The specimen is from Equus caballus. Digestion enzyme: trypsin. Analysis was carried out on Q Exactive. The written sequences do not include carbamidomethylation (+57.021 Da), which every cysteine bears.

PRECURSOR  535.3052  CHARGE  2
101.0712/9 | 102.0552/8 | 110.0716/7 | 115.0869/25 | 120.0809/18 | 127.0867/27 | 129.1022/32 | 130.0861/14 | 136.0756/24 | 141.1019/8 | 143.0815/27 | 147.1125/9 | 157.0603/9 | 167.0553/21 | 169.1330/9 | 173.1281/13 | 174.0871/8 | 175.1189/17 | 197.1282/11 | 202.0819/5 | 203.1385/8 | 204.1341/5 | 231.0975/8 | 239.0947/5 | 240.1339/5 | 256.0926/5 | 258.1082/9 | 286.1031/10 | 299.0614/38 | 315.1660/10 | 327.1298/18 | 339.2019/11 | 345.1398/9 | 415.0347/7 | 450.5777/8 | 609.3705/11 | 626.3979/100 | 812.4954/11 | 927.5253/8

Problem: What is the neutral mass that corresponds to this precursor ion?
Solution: Taking the proton mass 1.00728 off the m/z and then multiplying by 2 gives 1068.596 Da.

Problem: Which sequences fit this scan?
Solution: AADSVPLQLR - 0.99

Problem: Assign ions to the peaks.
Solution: 101.0712 is imm(Q), 115.0869 is a2, 143.0815 is b2, 169.1330 is VP-CO internal, 175.1189 is y1, 197.1282 is VP internal, 258.1082 is b3, 327.1298 is b4-H2O, 339.2019 is PLQ internal, 345.1398 is b4, 609.3705 is y5-NH3, 626.3979 is y5, 812.4954 is y7, 927.5253 is y8

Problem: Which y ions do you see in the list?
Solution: y1, y5, y7 and y8.

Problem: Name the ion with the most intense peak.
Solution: mz=626.3979; ion=y5; description=the last 5 residues (PLQLR), charge 1+